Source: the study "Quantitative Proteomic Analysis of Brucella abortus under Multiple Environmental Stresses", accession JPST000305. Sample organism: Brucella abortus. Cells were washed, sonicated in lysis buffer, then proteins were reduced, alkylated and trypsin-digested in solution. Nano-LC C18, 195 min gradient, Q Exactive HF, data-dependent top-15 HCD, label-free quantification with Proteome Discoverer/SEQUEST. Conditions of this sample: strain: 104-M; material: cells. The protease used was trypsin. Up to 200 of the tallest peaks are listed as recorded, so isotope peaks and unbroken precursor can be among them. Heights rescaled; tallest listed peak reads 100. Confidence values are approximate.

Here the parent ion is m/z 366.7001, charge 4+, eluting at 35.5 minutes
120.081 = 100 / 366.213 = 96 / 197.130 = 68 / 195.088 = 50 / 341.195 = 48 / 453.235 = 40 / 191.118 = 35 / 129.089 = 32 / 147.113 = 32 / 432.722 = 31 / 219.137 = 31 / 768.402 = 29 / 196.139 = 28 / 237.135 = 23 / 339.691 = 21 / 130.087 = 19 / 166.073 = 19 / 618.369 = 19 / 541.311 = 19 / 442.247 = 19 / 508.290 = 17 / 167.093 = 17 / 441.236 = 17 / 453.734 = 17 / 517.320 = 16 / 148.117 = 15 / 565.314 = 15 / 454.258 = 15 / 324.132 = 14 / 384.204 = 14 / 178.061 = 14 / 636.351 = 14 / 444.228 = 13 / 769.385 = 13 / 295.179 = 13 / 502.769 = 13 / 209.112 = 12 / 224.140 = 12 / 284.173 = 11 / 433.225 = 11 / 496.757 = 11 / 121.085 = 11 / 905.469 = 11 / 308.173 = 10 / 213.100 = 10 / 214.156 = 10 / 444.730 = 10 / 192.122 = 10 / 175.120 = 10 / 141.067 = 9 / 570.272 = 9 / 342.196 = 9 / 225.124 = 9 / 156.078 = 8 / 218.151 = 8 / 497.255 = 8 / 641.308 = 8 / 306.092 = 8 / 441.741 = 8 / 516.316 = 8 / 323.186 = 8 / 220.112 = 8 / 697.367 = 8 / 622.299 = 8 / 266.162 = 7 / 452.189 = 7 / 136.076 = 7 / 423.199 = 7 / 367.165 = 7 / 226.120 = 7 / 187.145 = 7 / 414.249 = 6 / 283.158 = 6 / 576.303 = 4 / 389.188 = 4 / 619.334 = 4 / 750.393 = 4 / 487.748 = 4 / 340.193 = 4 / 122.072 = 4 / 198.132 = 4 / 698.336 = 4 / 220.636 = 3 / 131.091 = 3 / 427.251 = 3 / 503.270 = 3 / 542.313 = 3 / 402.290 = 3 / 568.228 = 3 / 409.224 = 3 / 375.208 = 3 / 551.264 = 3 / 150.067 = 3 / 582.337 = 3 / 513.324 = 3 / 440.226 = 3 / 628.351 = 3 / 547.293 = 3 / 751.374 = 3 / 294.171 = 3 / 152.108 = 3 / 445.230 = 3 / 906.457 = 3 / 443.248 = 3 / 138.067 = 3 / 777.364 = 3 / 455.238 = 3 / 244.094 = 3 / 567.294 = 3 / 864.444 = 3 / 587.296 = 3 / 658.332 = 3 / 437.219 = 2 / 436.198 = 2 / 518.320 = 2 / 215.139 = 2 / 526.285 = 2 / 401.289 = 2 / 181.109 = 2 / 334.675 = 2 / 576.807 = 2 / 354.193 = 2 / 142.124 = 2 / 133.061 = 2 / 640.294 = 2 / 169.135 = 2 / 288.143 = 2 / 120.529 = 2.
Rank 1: QLAFVHADQIGHK - 99%
Mods: none
Theoretical neutral mass: 1462.7681 Da
Mass error: +2.2 ppm
Backbone bonds with an ion: 9 of 12
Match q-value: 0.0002
Protein match: ATP synthase gamma chain (atpG, Q57B87)
Protein positions: 147-159
Protein's organism: Brucella abortus
Neutral mass: 1462.771 Da
Order taken from the database: Q1-A3, Q9-I10
Peak assignments:
* 120.081 = immonium F
* 121.085 = immonium F M+1
* 130.087 = y1-NH3
* 131.091 = y1-NH3 M+1
* 147.113 = y1
* 167.093 = int(GH-CO)
* 195.088 = int(GH)
* 214.156 = a2
* 224.140 = b2-H2O
* 225.124 = b2-NH3
* 237.135 = int(VH)
* 244.094 = int(DQ)
* 266.162 = y2-H2O
* 283.158 = y5-NH3 2+
* 284.173 = y2
* 295.179 = b3-H2O
* 308.173 = int(VHA)
* 323.186 = y3-H2O
* 324.132 = int(HAD)
* 339.691 = b6-H2O 2+
* 340.193 = b6-H2O 2+ M+1
* 341.195 = y3
* 342.196 = y3 M+1
* 375.208 = b7-H2O 2+
* 384.204 = int(FVH)
* 423.199 = int(VHAD)
* 432.722 = b8-H2O 2+
* 433.225 = b8-H2O 2+ M+1
* 442.247 = b4-H2O
* 443.248 = b4-H2O M+1
* 444.228 = y8-H2O 2+
* 444.730 = y8-H2O 2+ M+1
* 445.230 = y8-H2O 2+ M+2
* 452.189 = int(HADQ)
* 453.235 = y8 2+
* 453.734 = y8 2+ M+1
* 496.757 = b9-H2O 2+
* 497.255 = b9-H2O 2+ M+1
* 502.769 = y9 2+
* 503.270 = y9 2+ M+1
* 541.311 = b5-H2O
* 542.313 = b5-H2O M+1
* 565.314 = y5-NH3
* 567.294 = y10-H2O 2+
* 576.303 = y10 2+
* 576.807 = y10 2+ M+1
* 582.337 = y5
* 697.367 = y6
* 750.393 = b7-NH3
* 751.374 = y7-NH3
* 768.402 = y7
* 864.444 = b8-H2O
* 905.469 = y8